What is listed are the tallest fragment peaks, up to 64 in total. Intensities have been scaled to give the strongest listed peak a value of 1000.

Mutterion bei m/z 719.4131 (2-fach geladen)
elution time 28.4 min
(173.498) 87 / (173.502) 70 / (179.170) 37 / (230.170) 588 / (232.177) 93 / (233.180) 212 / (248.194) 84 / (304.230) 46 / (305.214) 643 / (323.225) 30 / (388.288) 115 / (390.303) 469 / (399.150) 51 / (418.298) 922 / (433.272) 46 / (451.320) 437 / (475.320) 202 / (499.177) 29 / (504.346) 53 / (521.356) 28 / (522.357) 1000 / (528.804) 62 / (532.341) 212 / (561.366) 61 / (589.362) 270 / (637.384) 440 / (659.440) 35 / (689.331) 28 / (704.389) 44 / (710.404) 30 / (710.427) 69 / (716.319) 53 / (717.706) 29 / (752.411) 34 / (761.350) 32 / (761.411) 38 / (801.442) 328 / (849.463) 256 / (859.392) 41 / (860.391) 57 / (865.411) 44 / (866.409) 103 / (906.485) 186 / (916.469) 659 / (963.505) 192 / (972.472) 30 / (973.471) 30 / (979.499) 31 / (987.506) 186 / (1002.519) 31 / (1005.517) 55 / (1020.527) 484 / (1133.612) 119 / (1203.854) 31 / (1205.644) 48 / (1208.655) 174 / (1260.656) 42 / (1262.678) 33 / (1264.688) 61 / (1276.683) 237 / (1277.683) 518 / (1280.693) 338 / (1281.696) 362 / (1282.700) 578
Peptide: [TMTpro]-LGGGPDDAK[TMTpro]
ID confidence: 99%
Formula: C50[13C]14H106N12[15N]4O20 | Error: -0.3 ppm | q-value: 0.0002 | From protein: non-specific serine/threonine protein kinase (Akt3, A0ABK0M2G0) | Measured neutral mass: 1436.812 Da
Fragment assignments:
  451.320 y1
  522.357 y2
  637.384 y3
  752.411 y4
  849.463 y5
  906.485 y6
  963.505 y7
  1020.527 y8
  418.298 b1
  475.320 b2
  532.341 b3
  589.362 b4
  801.442 b6
  916.469 b7
  987.506 b8
  1002.519 y8-H2O
  390.303 a1
  504.346 a3
  561.366 a4
  710.404 p-H2O^2
  399.150 int. PDDA
  305.214 cleaved tag

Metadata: This one is from Rattus norvegicus. Experimental condition: material: whole brain. Digestion was done with trypsin. Fragmentation: HCD; instrument: Orbitrap Fusion.